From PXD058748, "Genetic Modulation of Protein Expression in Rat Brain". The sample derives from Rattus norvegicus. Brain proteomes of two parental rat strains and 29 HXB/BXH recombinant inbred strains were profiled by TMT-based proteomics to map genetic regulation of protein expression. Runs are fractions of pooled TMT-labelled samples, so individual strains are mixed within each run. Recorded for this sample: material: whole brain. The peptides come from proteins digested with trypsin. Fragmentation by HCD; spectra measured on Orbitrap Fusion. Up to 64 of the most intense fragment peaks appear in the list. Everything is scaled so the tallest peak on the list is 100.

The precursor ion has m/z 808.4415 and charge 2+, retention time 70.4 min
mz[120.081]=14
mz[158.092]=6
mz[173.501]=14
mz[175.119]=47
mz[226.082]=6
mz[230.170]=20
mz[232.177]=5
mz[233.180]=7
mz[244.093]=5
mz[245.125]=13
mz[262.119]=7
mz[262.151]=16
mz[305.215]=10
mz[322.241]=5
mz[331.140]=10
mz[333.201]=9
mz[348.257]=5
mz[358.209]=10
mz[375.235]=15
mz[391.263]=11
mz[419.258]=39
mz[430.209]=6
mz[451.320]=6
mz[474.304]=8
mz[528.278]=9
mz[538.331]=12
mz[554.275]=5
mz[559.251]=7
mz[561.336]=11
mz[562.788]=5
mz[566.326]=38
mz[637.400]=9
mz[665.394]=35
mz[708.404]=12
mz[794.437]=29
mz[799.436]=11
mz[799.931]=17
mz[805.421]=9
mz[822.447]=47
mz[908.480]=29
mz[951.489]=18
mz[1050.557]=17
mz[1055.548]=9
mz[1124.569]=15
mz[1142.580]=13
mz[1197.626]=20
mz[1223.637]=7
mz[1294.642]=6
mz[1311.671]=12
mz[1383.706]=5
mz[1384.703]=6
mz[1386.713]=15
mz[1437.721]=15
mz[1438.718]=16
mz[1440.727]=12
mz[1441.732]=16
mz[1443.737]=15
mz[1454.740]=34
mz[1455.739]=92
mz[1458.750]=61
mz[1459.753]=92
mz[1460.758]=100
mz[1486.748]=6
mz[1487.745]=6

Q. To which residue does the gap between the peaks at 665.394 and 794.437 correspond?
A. Between the peaks lies a gap of 129.043, matching glutamate (E), for which the residue mass is 129.043.

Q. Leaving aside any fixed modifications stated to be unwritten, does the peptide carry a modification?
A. The answer is yes: a TMTpro tag on the N-terminus.

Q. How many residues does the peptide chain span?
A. 11 amino acid residues.

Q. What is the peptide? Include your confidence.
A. {"[+304.2071]-NFVENFSVISR": "99%"}

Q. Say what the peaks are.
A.
  175.119 y1
  262.151 y2
  375.235 y3
  474.304 y4
  561.336 y5
  708.404 y6
  822.447 y7
  951.489 y8
  1050.557 y9
  1197.626 y10
  419.258 b1
  566.326 b2
  665.394 b3
  794.437 b4
  908.480 b5
  1055.548 b6
  1142.580 b7
  158.092 y1-NH3
  245.125 y2-NH3
  358.209 y3-NH3
  805.421 y7-NH3
  1124.569 b7-H2O
  1223.637 b8-H2O
  391.263 a1
  538.331 a2
  637.400 a3
  799.436 precursor-H2O^2
  799.931 precursor-NH3^2
  226.082 EN-H2O internal
  244.093 EN internal
  262.119 NF internal
  120.081 imm F
  305.215 tag ion

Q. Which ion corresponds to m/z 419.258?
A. m/z 419.258 represents b1, namely the first residue (N), charge 1+.